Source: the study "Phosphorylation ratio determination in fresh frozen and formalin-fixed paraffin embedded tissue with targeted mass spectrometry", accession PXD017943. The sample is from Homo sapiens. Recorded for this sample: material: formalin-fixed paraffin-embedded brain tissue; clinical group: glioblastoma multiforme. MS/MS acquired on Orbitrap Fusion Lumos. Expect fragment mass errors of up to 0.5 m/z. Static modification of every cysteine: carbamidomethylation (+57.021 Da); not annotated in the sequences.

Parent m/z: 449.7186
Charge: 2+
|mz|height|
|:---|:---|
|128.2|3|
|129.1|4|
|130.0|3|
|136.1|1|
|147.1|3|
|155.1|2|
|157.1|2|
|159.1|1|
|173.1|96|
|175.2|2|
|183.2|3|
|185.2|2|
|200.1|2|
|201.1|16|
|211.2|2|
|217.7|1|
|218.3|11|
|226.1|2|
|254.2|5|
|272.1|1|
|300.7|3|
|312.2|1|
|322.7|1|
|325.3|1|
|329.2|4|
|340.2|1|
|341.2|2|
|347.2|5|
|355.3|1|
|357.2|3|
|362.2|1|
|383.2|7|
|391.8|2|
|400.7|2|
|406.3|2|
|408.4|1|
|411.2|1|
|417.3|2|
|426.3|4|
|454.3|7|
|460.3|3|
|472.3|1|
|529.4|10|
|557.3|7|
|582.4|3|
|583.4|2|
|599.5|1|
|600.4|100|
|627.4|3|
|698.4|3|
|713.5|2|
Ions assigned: y1 (147.1), y2 (218.3), y3 (347.2), y4 (460.3), y5 (627.4), y6 (698.4), b2 (201.1), y1-18 (129.1), y2-18 (200.1), y3-18 (329.2), y5-98 (529.4), y6-98 (600.4), y6-98(2+) (300.7), y7-98 (713.5), y7-98(2+) (357.2), b2-18 (183.2), b3-18 (254.2), b4-98 (341.2), b5-98 (454.3), a2 (173.1)
Proposed sequence: SLAS(ph)IEAK (0.99)
Modified residues: phosphorylation on S4; Formula: C35H64N9O16P; Calculated monoisotopic mass: 897.4209 Da; Precursor error: +2.0 ppm; Share of listed intensity explained: 81%; Protein: Protein ITPRID2 (ITPRID2, P28290); Order not fixed by the main ion series: S1-L2